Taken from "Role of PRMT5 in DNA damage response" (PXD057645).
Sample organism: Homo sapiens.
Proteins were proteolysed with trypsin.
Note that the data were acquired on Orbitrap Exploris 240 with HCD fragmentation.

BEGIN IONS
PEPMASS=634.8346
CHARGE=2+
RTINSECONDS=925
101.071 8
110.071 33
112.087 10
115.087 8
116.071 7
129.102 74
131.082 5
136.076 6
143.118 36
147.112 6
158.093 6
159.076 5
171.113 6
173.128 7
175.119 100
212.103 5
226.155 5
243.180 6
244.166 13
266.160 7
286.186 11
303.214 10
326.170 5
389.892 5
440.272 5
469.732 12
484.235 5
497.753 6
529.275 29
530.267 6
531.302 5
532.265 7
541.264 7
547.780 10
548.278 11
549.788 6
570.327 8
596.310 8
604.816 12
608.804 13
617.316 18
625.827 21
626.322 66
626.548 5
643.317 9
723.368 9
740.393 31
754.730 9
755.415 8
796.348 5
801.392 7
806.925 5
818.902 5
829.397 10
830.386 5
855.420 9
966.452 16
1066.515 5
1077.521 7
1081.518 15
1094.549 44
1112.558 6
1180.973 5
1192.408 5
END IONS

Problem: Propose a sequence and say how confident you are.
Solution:
1. GISRDNWHKR 0.99

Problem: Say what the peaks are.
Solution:
110.07  imm. H
112.09  imm. R-NH3
143.12  a2
158.09  y1-NH3
171.11  b2
175.12  y1
266.16  int. HK
286.19  y2-NH3
303.21  y2
440.27  y3
497.75  y7-NH3²⁺
529.28  b5
541.26  y8-NH3²⁺
547.78  b9²⁺
548.28  b9²⁺ 13C
549.79  y8²⁺
625.83  parent-H2O²⁺
626.32  parent-NH3²⁺
643.32  b6
723.37  y5-NH3
740.39  y5
829.40  b7
855.42  y6
966.45  b8
1077.52  b9-NH3
1081.52  y8-NH3
1094.55  b9

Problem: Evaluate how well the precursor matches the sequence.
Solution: A theoretical m/z of 634.8340 puts the error at +1.0 ppm.